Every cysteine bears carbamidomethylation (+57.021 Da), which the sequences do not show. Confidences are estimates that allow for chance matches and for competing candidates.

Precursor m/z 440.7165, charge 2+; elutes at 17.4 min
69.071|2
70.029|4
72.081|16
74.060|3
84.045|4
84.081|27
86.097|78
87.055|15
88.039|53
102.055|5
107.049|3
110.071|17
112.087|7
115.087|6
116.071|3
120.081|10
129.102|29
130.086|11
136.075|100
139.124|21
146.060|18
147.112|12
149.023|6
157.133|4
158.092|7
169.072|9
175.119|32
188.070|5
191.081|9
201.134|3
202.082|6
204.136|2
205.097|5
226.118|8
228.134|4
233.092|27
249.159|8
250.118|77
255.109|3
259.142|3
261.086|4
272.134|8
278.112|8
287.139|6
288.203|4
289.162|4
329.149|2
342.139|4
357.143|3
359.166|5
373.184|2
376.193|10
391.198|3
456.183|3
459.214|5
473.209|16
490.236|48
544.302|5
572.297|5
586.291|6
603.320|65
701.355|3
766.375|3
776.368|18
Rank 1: NYLNSNR
How sure: very high, 99%
Theoretical neutral mass: 879.4199 Da
Error: -1.6 ppm
Bond coverage: 5 of 6
Precursor neutral mass: 879.418 Da
Fragment matches:
175.119  y1
289.162  y2
376.193  y3
490.236  y4
603.320  y5
278.112  b2
391.198  b3
158.092  y1-NH3
272.134  y2-NH3
359.166  y3-NH3
473.209  y4-NH3
586.291  y5-NH3
261.086  b2-NH3
373.184  b3-H2O
87.055  a1
250.118  a2
202.082  int. NS
228.134  int. LN
86.097  Imm-L/I
112.087  Imm-R-NH3
136.075  Imm-Y

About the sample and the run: The sample was taken from Schistosoma mansoni. Experimental condition: material: male head; time: adult, 45 days after mouse infection; sex: male. Digestion protease: trypsin.